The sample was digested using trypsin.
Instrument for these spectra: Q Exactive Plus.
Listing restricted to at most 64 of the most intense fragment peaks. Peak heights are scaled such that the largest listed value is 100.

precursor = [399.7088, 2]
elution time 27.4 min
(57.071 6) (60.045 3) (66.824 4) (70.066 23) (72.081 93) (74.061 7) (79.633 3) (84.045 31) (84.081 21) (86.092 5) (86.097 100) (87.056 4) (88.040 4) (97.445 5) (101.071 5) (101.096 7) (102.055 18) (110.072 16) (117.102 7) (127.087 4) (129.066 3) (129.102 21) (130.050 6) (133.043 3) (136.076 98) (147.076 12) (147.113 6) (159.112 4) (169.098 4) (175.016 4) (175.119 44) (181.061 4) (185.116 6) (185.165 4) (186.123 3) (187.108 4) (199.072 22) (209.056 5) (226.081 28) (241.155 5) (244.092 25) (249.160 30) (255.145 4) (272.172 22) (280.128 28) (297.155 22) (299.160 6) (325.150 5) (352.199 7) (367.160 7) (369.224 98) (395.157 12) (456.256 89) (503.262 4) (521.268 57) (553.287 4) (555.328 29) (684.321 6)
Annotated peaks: 60.045: S immonium, 70.066: P immonium, 72.081: V immonium, 84.045: E-H2O immonium, 87.056: N immonium, 102.055: a1+, 159.112: int(VS-CO), 169.098: int(VS-H2O), 175.119: y1+, 187.108: int(VS), 226.081: b2-H2O+, 244.092: b2+, 255.145: y2-NH3+, 272.172: y2+, 325.150: b3-H2O+, 352.199: y3-NH3+, 369.224: y3+, 456.256: y4+, 555.328: y5+
First choice: ENVSPPR (prob. 99%)
Formula: C33H55N11O12 | Calculated mass: 797.4032 Da | Intensity explained: 48% | Cleavages seen: 5 of 6 | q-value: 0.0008 | Precursor neutral mass: 797.403 Da | Specificity: one end was not made by the enzyme | Residues whose order the peaks leave open: E1-N2